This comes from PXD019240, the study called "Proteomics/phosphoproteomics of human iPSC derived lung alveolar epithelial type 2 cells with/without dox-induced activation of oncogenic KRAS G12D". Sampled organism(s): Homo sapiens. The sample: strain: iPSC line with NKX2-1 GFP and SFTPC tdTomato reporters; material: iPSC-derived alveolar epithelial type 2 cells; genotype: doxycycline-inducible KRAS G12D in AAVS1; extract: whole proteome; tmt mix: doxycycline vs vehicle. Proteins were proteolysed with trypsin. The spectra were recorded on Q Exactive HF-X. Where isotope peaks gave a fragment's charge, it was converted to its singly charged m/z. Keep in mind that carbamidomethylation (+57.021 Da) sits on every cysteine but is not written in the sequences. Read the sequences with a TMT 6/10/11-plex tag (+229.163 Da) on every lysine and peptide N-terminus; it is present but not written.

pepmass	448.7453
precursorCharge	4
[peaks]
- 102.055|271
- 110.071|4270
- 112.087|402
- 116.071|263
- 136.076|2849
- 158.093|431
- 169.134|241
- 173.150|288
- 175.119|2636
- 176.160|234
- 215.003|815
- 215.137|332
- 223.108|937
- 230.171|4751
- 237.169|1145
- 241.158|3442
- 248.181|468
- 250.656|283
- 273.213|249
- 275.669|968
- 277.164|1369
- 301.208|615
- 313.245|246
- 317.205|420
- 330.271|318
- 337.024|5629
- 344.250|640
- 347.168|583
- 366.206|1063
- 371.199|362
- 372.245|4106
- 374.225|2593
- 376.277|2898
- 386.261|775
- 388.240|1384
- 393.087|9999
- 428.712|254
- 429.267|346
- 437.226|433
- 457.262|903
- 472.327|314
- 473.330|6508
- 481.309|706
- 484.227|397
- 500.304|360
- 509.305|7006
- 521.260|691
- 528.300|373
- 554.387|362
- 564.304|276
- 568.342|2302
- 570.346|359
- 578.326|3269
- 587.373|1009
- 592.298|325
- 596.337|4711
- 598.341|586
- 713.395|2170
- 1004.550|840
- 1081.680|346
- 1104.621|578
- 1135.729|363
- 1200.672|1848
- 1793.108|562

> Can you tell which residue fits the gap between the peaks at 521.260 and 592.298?
A residue mass of 71.037, that of alanine (A), matches the observed gap of 71.038.

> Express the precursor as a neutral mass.
It is 1790.952 Da, since (m/z − 1.00728) × 4 gives that value.

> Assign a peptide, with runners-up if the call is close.
SGM[Oxidation]APVKYHGDR - 0.99

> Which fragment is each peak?
110.071,H immonium
112.087,R-NH3 immonium
136.076,Y immonium
158.093,y1-NH3
175.119,y1
230.171,cleaved tag
317.205,b1
347.168,y3
374.225,b2
457.262,b3-CH4SO
484.227,y4
521.260,b3
528.300,b4-CH4SO
564.304,a4
592.298,b4
1004.550,y6
1081.680,b7-CH4SO
1200.672,y8

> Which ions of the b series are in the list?
b1, b2, b3 and b4.

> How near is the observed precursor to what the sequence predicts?
The error is +1.0 ppm relative to the theoretical m/z of 448.7449.